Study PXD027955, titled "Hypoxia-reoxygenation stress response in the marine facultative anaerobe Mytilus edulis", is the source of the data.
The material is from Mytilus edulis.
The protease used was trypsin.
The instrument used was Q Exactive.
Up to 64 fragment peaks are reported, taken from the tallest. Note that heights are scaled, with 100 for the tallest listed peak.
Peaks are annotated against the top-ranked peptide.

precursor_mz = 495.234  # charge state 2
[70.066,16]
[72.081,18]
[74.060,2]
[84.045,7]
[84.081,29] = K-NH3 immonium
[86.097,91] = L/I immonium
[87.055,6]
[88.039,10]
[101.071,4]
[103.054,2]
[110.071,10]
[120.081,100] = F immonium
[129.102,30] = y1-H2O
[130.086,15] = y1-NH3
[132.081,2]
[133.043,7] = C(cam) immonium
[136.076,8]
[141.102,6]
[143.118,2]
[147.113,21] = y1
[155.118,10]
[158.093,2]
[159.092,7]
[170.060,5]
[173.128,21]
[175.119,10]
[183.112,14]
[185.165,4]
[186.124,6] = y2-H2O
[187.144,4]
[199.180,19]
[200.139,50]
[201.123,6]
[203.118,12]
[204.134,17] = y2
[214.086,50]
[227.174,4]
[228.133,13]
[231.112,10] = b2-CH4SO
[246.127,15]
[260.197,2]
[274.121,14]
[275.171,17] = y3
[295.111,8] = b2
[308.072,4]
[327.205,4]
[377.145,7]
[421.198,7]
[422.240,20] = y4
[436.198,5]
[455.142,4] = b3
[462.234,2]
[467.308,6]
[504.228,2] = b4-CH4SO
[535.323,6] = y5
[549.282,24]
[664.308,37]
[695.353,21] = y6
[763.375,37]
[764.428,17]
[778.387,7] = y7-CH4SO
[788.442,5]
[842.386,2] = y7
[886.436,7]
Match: FM(ox)C(cam)IFAGK
Est. probability: 0.99
PTMs: oxidation on M2 and carbamidomethylation on C3
Elemental formula: C45H68N10O11S2
Monoisotopic mass: 988.4510 Da
Intensity explained: 44%
Backbone bonds with an ion: 7 of 7
Protein: NRCAM (MEDL_64353, A0A8S3VCR4)
Measured neutral mass: 988.453 Da